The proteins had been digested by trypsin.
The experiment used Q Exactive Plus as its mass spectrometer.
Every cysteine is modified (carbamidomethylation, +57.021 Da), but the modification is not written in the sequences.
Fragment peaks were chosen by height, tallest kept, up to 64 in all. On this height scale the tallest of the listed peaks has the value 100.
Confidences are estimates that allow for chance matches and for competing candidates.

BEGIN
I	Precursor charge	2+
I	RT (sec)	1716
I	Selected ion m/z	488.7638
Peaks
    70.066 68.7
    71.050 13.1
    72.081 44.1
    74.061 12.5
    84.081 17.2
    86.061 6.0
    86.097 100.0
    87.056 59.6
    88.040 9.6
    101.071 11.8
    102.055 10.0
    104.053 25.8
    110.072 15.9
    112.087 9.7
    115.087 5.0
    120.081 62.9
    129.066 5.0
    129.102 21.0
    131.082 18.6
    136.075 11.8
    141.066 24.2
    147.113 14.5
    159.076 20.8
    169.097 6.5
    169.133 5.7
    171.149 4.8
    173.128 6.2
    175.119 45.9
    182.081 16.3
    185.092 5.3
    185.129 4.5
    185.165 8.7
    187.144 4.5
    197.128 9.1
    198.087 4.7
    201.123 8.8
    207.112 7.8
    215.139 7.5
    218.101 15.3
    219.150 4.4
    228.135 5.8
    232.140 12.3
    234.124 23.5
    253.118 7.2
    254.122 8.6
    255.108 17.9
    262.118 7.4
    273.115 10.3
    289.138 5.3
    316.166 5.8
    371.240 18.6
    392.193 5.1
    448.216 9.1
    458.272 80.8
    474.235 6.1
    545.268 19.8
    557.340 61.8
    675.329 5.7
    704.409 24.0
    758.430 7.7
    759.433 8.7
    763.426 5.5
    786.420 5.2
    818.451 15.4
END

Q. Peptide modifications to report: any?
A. The answer is no.

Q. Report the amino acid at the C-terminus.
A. Arginine, R.

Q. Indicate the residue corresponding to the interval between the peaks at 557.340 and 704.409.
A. With a residue mass of 147.068, phenylalanine (F) matches the gap of 147.069.

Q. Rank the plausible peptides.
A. GTNFVSPVR (confidence 99%)

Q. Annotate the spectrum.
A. 175.119 y1 +R; 371.240 y3 +PV; 458.272 y4 +S; 557.340 y5 +V; 704.409 y6 +F; 818.451 y7 +N; 159.076 b2 +GT; 141.066 b2-18; 255.108 b3-18; 131.082 a2; 169.133 internal PV-28; 185.092 internal SP; 197.128 internal PV; 234.124 internal NF-28; 262.118 internal NF; 448.216 internal NFVS; 70.066 imm. P; 72.081 imm. V; 74.061 imm. T; 87.056 imm. N; 112.087 imm. R-17; 120.081 imm. F

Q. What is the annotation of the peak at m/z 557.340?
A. Peak m/z 557.340 -> y5: the last 5 residues (VSPVR), charge 1+.

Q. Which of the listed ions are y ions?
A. y1, y3, y4, y5, y6 and y7.